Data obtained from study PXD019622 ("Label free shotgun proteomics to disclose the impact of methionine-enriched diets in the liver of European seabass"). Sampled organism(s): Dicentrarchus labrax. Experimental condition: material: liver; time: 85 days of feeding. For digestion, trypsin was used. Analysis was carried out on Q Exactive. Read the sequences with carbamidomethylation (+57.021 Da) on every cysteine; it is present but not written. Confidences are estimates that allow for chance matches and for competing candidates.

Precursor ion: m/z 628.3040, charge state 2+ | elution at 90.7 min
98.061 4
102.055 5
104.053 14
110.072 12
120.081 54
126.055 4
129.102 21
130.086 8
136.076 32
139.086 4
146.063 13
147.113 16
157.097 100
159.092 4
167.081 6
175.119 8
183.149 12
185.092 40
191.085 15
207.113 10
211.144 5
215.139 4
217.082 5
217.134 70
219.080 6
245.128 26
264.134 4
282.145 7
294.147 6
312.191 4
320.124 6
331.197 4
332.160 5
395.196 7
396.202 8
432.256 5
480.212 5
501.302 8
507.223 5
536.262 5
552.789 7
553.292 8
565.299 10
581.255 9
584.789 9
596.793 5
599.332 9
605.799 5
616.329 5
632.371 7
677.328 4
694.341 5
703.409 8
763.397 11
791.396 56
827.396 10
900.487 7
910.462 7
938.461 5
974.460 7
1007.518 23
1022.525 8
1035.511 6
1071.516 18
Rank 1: SPPFFDGLTM(ox)K
Confidence in the match: near certain, 99%
Modified residues: oxidation on M10 | Molecular formula: C58H86N12O17S | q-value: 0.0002 | Observed mass: 1254.593 Da | Order taken from the database: F5-D6, G7-L8
Annotated peaks: {"y(1)": 147.113, "y(2)": 294.147, "y(3)": 395.196, "y(5)": 565.299, "y(7)": 827.396, "y(8)": 974.460, "y(9)": 1071.516, "y(9)^2+": 536.262, "y(10)^2+": 584.789, "b(2)": 185.092, "b(3)": 282.145, "y(1)-H2O": 129.102, "y(1)-NH3": 130.086, "y(3)-CH4SO": 331.197, "y(5)-CH4SO": 501.302, "y(6)-CH4SO": 616.329, "y(7)-CH4SO": 763.397, "y(8)-CH4SO": 910.462, "y(9)-CH4SO": 1007.518, "y(10)-CH4SO^2+": 552.789, "b(2)-H2O": 167.081, "b(3)-H2O": 264.134, "a(2)": 157.097, "internal-FDG": 320.124, "internal-PFFD": 507.223, "internal-PFFDGL": 677.328, "M immonium": 104.053, "F immonium": 120.081, "y(10)-CH4SO^2+ M+1": 553.292}